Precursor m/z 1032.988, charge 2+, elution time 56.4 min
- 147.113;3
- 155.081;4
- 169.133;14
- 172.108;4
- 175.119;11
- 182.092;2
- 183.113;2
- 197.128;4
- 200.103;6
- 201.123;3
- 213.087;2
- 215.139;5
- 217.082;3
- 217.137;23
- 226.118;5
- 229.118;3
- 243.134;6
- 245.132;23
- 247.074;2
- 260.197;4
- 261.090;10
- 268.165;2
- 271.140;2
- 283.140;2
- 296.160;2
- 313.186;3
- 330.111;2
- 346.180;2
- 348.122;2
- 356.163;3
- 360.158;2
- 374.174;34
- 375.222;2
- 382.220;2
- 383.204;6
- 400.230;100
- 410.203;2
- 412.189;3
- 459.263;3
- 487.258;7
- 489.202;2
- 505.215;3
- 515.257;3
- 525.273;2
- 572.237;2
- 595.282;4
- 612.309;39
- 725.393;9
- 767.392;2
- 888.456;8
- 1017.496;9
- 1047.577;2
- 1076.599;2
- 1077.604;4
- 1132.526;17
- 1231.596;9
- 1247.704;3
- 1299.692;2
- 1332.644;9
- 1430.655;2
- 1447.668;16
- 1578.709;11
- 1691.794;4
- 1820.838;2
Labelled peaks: y(1) +R at 175.119, y(3) +PQ at 400.230, y(4) +D at 515.257, y(5) +P at 612.309, y(6) +I at 725.393, y(7) +Y at 888.456, y(8) +E at 1017.496, y(9) +D at 1132.526, y(10) +V at 1231.596, y(11) +T at 1332.644, y(12) +D at 1447.668, y(13) +M at 1578.709, y(14) +L at 1691.794, y(15) +E at 1820.838, b(2) +IM at 245.132, b(3) +E at 374.174, b(4) +L at 487.258, y(3)-H2O at 382.220, y(3)-NH3 at 383.204, y(5)-NH3 at 595.282, y(12)-NH3 at 1430.655, b(3)-H2O at 356.163, a(2) at 217.137, a(3) at 346.180, a(4) at 459.263, int. TV-H2O at 183.113, int. TV at 201.123, int. PD at 213.087, int. EL-CO at 215.139, int. DT at 217.082, int. PQ at 226.118, int. EL at 243.134, int. MD at 247.074, int. ME at 261.090, int. MDT-H2O at 330.111, int. MDT at 348.122, int. LMD at 360.158, int. ELMD at 489.202, int. MELM at 505.215
Peptide matches:
- IMELMDTVDEYIPDPQR - 99%
Mods: none | Share of listed intensity explained: 83% | Cleavages seen: 14 of 16 | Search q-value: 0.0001 | From protein: Elongation factor Tu (tuf, C7GG86) | Location: 189-205 | Organism: Roseburia intestinalis

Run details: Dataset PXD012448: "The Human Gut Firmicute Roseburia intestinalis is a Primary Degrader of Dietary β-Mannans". The biological source of the sample is Roseburia intestinalis L1-82. Recorded for this sample: strain: L1-82; genome: PRJNA30005; medium: YCFA with 0.5% glucose; time: mid-exponential phase. Proteolysis was carried out with trypsin. The fragmentation method was HCD, and the measurements were made on Q Exactive.